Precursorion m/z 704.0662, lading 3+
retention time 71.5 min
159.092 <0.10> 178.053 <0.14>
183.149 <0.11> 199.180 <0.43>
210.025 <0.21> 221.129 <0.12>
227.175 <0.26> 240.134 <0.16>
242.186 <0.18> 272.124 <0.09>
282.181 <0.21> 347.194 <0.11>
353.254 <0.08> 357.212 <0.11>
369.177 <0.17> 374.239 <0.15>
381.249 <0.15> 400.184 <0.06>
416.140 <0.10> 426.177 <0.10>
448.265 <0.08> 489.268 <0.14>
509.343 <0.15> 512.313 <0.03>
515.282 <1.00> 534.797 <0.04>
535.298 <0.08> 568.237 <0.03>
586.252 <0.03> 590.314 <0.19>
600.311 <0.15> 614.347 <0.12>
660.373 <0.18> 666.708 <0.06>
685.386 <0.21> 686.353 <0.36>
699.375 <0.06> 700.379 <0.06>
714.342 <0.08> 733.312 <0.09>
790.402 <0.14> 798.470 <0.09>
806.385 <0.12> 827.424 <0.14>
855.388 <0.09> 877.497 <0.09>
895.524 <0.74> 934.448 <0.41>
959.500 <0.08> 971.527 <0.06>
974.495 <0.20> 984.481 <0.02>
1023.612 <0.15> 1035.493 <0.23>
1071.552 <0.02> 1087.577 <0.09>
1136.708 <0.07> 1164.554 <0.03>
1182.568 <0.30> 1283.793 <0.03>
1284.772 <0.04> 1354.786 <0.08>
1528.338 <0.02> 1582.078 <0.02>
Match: LKDGAGDVAFIKPLAVPAAEK (near certain, 99%)
Precursor error: -3.1 ppm | Bonds covered: 11 of 20
Identified fragments:
159.092 <0.10> [?] 178.053 <0.14> [?]
183.149 <0.11> [?] 199.180 <0.43> [?]
210.025 <0.21> [?] 221.129 <0.12> [?]
227.175 <0.26> [?] 240.134 <0.16> [internal-PAA]
242.186 <0.18> [b2] 272.124 <0.09> [internal-GDV]
282.181 <0.21> [internal-PLA] 347.194 <0.11> [y3]
353.254 <0.08> [?] 357.212 <0.11> [b3]
369.177 <0.17> [internal-PAAE] 374.239 <0.15> [?]
381.249 <0.15> [internal-PLAV] 400.184 <0.06> [?]
416.140 <0.10> [?] 426.177 <0.10> [?]
448.265 <0.08> [y9++] 489.268 <0.14> [?]
509.343 <0.15> [?] 512.313 <0.03> [y10++]
515.282 <1.00> [y5] 534.797 <0.04> [?]
535.298 <0.08> [?] 568.237 <0.03> [?]
586.252 <0.03> [?] 590.314 <0.19> [?]
600.311 <0.15> [?] 614.347 <0.12> [y6]
660.373 <0.18> [?] 666.708 <0.06> [?]
685.386 <0.21> [y7] 686.353 <0.36> [?]
699.375 <0.06> [?] 700.379 <0.06> [?]
714.342 <0.08> [?] 733.312 <0.09> [?]
790.402 <0.14> [?] 798.470 <0.09> [y8]
806.385 <0.12> [?] 827.424 <0.14> [b9]
855.388 <0.09> [?] 877.497 <0.09> [y18++]
895.524 <0.74> [y9] 934.448 <0.41> [?]
959.500 <0.08> [?] 971.527 <0.06> [?]
974.495 <0.20> [b10] 984.481 <0.02> [?]
1023.612 <0.15> [y10] 1035.493 <0.23> [?]
1071.552 <0.02> [?] 1087.577 <0.09> [b11]
1136.708 <0.07> [y11] 1164.554 <0.03> [?]
1182.568 <0.30> [?] 1283.793 <0.03> [?]
1284.772 <0.04> [?] 1354.786 <0.08> [?]
1528.338 <0.02> [?] 1582.078 <0.02> [?]

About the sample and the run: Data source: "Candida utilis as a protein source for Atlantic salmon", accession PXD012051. The sample derives from Salmo salar. Sample conditions: material: blood plasma. Protein digestion was performed with trypsin. Spectra from Q Exactive.